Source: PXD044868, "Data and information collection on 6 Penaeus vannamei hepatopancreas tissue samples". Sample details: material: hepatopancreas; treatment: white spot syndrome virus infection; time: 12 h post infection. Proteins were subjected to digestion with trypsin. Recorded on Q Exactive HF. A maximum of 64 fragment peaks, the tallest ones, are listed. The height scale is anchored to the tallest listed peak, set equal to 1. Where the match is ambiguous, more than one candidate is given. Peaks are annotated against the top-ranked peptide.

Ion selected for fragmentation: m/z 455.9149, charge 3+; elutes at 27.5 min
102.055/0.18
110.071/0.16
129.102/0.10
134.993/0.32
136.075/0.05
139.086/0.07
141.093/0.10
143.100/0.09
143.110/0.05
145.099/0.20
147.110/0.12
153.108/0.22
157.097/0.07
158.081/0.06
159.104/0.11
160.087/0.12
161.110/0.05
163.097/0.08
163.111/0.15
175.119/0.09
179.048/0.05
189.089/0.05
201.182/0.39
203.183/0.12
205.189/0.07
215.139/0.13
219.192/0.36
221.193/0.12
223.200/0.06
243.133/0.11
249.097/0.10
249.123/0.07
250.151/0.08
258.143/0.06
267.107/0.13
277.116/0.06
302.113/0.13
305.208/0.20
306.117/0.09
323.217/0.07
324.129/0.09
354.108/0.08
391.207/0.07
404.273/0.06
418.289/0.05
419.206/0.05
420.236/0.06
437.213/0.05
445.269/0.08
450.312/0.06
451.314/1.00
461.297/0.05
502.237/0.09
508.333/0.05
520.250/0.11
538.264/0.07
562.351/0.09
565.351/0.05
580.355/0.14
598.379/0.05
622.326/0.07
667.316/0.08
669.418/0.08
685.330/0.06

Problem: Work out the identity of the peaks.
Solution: 451.314 is y1; 102.055 is a1; 110.071 is immonium H; 580.355 is y2; 267.107 is b2; 520.250 is b5-H2O; 249.097 is b2-H2O; 562.351 is y2-H2O; 324.129 is b3; 306.117 is b3-H2O; 667.316 is b6-H2O; 538.264 is b5; 685.330 is b6; 419.206 is b4-H2O; 437.213 is b4

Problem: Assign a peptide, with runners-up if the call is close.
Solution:
1) EHGLTFTEK[+304.2054] - confident, 99%